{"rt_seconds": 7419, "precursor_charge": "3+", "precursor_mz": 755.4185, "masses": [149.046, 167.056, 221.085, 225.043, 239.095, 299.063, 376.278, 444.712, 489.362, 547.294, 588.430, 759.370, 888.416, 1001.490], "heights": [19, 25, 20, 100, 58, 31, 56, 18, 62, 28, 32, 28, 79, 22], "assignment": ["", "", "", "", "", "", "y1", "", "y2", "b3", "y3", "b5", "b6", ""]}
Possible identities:
1) [TMT6plex]-DTTPDELLSAVM[Oxidation]SAVIK[TMT6plex], 0.90
Elemental formula: C93[13C]8H172N20[15N]2O33S
Calculated monoisotopic mass: 2263.2387 Da
Error: -2.2 ppm
Intensity explained: 49%
Bonds covered: 6 of 16
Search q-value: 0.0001
Protein: 3-ketoacyl-CoA thiolase, peroxisomal (acaa1, Q6GQN6)
Residues: 52-68
Organism: Danio rerio
Precursor neutral mass: 2263.234 Da
Order not shown by the fragments: D1-T3, P4-D5, L7-A14

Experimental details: Derived from Danio rerio. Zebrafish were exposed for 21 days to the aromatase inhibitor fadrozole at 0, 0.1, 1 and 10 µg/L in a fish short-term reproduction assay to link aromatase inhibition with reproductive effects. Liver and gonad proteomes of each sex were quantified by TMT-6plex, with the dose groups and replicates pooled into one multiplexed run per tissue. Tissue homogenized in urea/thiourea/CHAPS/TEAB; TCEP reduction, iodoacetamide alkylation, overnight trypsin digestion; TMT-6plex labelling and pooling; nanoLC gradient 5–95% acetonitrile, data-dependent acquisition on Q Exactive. Sample details: material: liver; time: 21 days exposure. For digestion, trypsin was used. These spectra were measured on Q Exactive.